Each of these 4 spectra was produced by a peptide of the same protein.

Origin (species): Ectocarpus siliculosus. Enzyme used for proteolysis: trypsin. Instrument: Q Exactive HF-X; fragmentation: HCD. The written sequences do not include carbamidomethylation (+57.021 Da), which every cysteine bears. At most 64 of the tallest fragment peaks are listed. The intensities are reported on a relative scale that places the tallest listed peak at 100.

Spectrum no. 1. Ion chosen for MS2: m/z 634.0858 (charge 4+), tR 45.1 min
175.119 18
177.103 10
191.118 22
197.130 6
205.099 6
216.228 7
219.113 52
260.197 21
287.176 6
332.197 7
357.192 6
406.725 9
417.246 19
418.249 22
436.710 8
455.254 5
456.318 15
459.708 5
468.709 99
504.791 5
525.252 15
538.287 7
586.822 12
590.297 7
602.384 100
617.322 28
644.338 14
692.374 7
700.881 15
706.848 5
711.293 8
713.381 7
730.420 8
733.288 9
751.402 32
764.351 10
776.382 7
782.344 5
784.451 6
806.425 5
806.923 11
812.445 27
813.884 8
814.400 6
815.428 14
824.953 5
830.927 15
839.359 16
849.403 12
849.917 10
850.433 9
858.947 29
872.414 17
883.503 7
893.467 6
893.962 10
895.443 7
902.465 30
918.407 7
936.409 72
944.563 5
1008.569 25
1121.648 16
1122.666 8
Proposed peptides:
* TGKTTQISSQTIDQKLRDDLER (firm, 99%)
What each peak is:
175.119 → y1
417.246 → y3
586.822 → y9++
644.338 → y10++
700.881 → y11++
751.402 → y12++
815.428 → y13++
858.947 → y14++
902.465 → y15++
287.176 → b3
617.322 → b6
730.420 → b7
692.374 → y11-NH3++
806.425 → y13-H2O++
806.923 → y13-NH3++
850.433 → y14-NH3++
893.467 → y15-H2O++
893.962 → y15-NH3++
713.381 → b7-NH3
357.192 → b7-NH3++
Further peaks fit a co-eluting peptide: RLPQAM[Oxidation]VPVLK (2+, m/z 634.38): y2 260.197, y4 456.318, b7 812.445, b9 1008.569, b10 1121.648

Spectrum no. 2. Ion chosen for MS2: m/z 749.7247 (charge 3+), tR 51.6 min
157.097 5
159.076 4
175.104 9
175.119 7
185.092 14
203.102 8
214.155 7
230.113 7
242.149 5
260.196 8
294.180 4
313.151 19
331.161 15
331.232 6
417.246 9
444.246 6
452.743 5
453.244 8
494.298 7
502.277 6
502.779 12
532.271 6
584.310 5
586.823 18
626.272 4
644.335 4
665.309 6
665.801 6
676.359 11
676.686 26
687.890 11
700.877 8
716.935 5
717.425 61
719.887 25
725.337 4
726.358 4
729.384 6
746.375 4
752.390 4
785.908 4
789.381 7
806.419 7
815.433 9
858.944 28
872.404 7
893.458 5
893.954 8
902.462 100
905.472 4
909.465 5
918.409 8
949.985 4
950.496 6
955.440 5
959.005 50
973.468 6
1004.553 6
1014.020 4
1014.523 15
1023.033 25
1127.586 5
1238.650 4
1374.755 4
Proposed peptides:
* TTQISSQTIDQKLRDDLER (firm, 99%)
What each peak is:
175.119 → y1
417.246 → y3
532.271 → y4
586.823 → y9++
644.335 → y10++
700.877 → y11++
815.433 → y13++
858.944 → y14++
902.462 → y15++
959.005 → y16++
1023.033 → y17++
203.102 → b2
331.161 → b3
444.246 → b4
746.375 → b7
806.419 → y13-H2O++
893.458 → y15-H2O++
893.954 → y15-NH3++
950.496 → y16-NH3++
1014.020 → y17-H2O++
1014.523 → y17-NH3++
185.092 → b2-H2O
313.151 → b3-H2O
214.155 → int QI-CO
230.113 → int TQ
242.149 → int QI

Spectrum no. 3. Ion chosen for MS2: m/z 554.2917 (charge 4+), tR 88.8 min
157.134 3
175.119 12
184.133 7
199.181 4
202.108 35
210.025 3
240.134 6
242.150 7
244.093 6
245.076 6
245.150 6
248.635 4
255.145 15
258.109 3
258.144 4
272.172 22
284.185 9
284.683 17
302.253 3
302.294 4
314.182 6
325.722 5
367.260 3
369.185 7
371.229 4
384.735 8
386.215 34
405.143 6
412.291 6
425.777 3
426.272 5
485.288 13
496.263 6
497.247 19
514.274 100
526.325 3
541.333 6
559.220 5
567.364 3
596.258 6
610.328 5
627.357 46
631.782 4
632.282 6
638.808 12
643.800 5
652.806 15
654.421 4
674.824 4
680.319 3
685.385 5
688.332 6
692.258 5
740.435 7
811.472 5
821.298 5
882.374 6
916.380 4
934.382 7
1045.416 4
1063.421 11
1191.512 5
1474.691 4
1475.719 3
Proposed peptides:
* AGEM[Oxidation]TADEIEKLVAIIQNPR (firm, 99%)
What each peak is:
175.119 → y1
272.172 → y2
386.215 → y3
514.274 → y4
627.357 → y5
314.182 → y5++
740.435 → y6
811.472 → y7
258.109 → b3
405.143 → b4
692.258 → b7
821.298 → b8
934.382 → b9
1063.421 → b10
1191.512 → b11
596.258 → b11++
652.806 → b12++
1474.691 → b14
255.145 → y2-NH3
369.185 → y3-NH3
496.263 → y4-H2O
497.247 → y4-NH3
610.328 → y5-NH3
559.220 → b6-H2O
916.380 → b9-H2O
1045.416 → b10-H2O
643.800 → b12-H2O++
240.134 → int EK-H2O
242.150 → int IQ
245.076 → int DE
258.144 → int EK
371.229 → int IEK
412.291 → int KLVA
426.272 → int AIIQ

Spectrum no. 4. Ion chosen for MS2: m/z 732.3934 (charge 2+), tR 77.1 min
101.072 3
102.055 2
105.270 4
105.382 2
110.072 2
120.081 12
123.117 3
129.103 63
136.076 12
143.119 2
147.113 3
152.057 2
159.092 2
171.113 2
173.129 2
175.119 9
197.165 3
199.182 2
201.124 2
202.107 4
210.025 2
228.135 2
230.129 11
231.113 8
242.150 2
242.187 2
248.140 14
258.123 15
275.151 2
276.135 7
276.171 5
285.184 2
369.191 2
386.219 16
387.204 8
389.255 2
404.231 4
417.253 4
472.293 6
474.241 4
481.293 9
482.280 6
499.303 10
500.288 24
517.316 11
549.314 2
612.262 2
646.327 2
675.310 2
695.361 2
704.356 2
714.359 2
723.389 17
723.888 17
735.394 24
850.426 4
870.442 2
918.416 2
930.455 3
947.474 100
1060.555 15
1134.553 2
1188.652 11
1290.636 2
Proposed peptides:
* QFKIPDWFLNR (firm, 99%)
What each peak is:
175.119 → y1
549.314 → y4
735.394 → y5
850.426 → y6
947.474 → y7
474.241 → y7++
1060.555 → y8
1188.652 → y9
276.135 → b2
404.231 → b3
517.316 → b4
930.455 → y7-NH3
258.123 → b2-H2O
386.219 → b3-H2O
387.204 → b3-NH3
499.303 → b4-H2O
500.288 → b4-NH3
101.072 → a1
248.140 → a2
723.389 → parent-H2O++
723.888 → parent-NH3++
228.135 → int LN
242.187 → int KI
276.171 → int FK
389.255 → int FKI
120.081 → imm. F
159.092 → imm. W

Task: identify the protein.
40S ribosomal protein S18 (Esi_0174_0006, D8LGL2).

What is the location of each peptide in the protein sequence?
AGEMTADEIEKLVAIIQNPR (96-115), QFKIPDWFLNR (116-126), TGKTTQISSQTIDQKLRDDLER (132-153), TTQISSQTIDQKLRDDLER (135-153).

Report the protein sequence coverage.
Coverage 28% (53/192 residues).